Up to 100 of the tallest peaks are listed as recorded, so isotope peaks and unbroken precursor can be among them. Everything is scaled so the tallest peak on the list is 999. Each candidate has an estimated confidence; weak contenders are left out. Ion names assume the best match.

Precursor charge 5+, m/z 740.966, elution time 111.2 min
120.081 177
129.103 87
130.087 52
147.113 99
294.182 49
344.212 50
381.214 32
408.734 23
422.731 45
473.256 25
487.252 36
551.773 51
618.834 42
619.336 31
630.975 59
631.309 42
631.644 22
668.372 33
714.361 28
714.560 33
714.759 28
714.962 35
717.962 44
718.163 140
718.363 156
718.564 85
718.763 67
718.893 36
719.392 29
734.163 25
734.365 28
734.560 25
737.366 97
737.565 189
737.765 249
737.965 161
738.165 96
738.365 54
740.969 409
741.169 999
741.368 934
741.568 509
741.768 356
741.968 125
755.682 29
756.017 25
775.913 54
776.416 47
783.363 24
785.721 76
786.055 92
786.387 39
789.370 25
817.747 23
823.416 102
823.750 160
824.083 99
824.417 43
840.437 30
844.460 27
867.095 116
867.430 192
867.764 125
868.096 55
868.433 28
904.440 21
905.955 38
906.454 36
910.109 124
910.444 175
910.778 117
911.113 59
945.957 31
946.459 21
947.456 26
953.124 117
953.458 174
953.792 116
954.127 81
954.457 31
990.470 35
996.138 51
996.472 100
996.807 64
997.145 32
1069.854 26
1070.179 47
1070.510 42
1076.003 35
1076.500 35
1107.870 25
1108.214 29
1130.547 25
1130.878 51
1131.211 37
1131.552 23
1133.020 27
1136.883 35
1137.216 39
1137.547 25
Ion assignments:
- y1 +K, 147.113
- y2 +F, 294.182
- y3 +S, 381.214
- y10++, 618.834
- y11++ +V, 668.372
- y13++ +NT, 775.913
- y14++ +E, 840.437
- y15++ +M, 905.955
- y19+++, 785.721
- y20+++ +L, 823.416
- y21+++ +M, 867.095
- y22+++ +E, 910.109
- y23+++ +E, 953.124
- y24+++ +E, 996.138
- y29^5, 717.962
- b7, 844.460
- b7++, 422.731
- b8++ +E, 487.252
- b9++ +E, 551.773
- b15++, 945.957
- b15+++, 630.975
- b17++ +ME, 1076.003
- b18++ +N, 1133.020
- b18+++, 755.682
- b19+++ +T, 789.370
- y1-H2O, 129.103
- y1-NH3, 130.087
- p-H2O^5, 737.366
- p-NH3^5, 737.565
- p^5, 740.969
- F immonium, 120.081
- y10++ 13C, 619.336
- b15+++ 13C, 631.309
- b15+++ 13C2, 631.644
- y29^5 13C, 718.163
- y29^5 13C2, 718.363
- y29^5 13C3, 718.564
- p-NH3^5 13C, 737.765
- p-NH3^5 13C2, 737.965
- p-NH3^5 13C3, 738.165
- p^5 13C, 741.169
- p^5 13C2, 741.368
- p^5 13C3, 741.568
- b18+++ 13C, 756.017
- y13++ 13C, 776.416
- y19+++ 13C, 786.055
- y19+++ 13C2, 786.387
- y20+++ 13C, 823.750
- y20+++ 13C2, 824.083
- y20+++ 13C3, 824.417
- y21+++ 13C, 867.430
- y21+++ 13C2, 867.764
- y21+++ 13C3, 868.096
- y15++ 13C, 906.454
- y22+++ 13C, 910.444
- y22+++ 13C2, 910.778
- y22+++ 13C3, 911.113
- b15++ 13C, 946.459
- y23+++ 13C, 953.458
- y23+++ 13C2, 953.792
- y23+++ 13C3, 954.127
- y24+++ 13C, 996.472
- y24+++ 13C2, 996.807
- y24+++ 13C3, 997.145
- b17++ 13C, 1076.500
Match: DTRKTLEEEMLC[Carbamidomethyl]RIDMENTVQSLREELSFK
Conf.: very high, 99%
PTMs: carbamidomethylation on C12; Bonds covered: 16 of 29; Protein match: Lamin-C-like (LOC113501742, A0A7E5WDM1); Order not shown by the fragments: T2-L6, C12-D15, Q21-L27

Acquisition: Derived from Trichoplusia ni. The sample: strain: High Five cells; material: purified recombinant human UBR4/KCMF1/CALM1 complex with copurified insect proteins; extract: HisTrap affinity and size-exclusion purification. The proteins were cleaved with Asp-N. The spectra come from Orbitrap Exploris 480, and fragmentation was by HCD.